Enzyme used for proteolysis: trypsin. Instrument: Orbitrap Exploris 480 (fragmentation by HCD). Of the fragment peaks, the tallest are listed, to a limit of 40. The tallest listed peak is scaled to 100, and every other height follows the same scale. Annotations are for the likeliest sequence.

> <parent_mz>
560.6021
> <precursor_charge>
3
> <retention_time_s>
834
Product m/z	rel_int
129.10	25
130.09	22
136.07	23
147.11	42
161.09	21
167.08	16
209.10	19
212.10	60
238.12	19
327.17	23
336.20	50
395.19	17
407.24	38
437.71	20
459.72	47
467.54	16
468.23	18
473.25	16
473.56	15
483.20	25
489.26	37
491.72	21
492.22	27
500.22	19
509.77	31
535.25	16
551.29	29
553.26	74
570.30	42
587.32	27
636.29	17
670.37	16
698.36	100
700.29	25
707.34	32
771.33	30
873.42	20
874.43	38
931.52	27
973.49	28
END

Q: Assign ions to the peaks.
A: y1-H2O (129.10), y1-NH3 (130.09), imm. Y (136.07), y1 (147.11), internal-HA (209.10), internal-PN (212.10), b3 (336.20), y3 (395.19), b4 (407.24), y9-NH3^2+ (483.20), y5-CH4SO (489.26), y9^2+ (491.72), internal-HAYQ (500.22), y5-H2O (535.25), y5 (553.26), b5 (570.30), y6-CH4SO (636.29), b6 (698.36), y6 (700.29), y7-CH4SO (707.34), y7 (771.33)

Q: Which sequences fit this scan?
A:
1. VVHAYQPNAM(ox)GTM(ox)TK | confident, 99%

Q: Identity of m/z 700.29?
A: m/z 700.29 = y6; the last 6 residues (MGTMTK), charge 1+.